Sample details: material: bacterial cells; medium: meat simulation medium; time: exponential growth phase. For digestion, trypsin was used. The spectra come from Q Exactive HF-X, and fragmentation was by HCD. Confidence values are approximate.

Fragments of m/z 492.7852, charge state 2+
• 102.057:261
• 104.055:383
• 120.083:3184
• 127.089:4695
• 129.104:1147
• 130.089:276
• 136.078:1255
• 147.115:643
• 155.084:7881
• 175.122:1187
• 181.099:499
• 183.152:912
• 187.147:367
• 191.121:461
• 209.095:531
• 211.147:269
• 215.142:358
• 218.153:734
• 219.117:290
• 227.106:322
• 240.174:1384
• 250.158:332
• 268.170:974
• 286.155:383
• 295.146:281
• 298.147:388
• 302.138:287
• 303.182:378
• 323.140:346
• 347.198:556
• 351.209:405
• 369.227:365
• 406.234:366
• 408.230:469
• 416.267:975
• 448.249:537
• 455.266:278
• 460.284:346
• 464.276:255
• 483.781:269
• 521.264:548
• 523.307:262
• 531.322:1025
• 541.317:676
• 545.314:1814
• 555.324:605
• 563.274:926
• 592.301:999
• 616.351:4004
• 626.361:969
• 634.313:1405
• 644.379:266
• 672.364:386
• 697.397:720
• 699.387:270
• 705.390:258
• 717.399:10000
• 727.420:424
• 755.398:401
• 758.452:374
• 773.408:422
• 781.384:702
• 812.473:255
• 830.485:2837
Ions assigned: 175.122 (y1); 303.182 (y2); 416.267 (y3); 545.314 (y4); 616.351 (y5); 717.399 (y6); 830.485 (y7); 464.276 (y8^2); 155.084 (b2); 268.170 (b3); 286.155 (y2-NH3); 699.387 (y6-H2O); 812.473 (y7-H2O); 455.266 (y8-H2O^2); 250.158 (b3-H2O); 351.209 (b4-H2O); 127.089 (a2); 240.174 (a3); 483.781 (p-H2O^2); 183.152 (internal PI-CO); 187.147 (internal IT-CO); 211.147 (internal PI); 215.142 (internal IT); 302.138 (internal TAE); 102.057 (immonium E)
Candidate: GPITAEIQR 99%
Calculated monoisotopic mass: 983.5400 Da | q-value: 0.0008 | Organism: Brochothrix thermosphacta | Order not fixed by the main ion series: none
Likely also present: KVTPEAAFADTEAK [z=3] - 147.115 (y1); 218.153 (y2); 347.198 (y3); 448.249 (y4); 555.324 (b5); 563.274 (y5); 626.361 (b6); 634.313 (y6); 697.397 (b7); 781.384 (y7)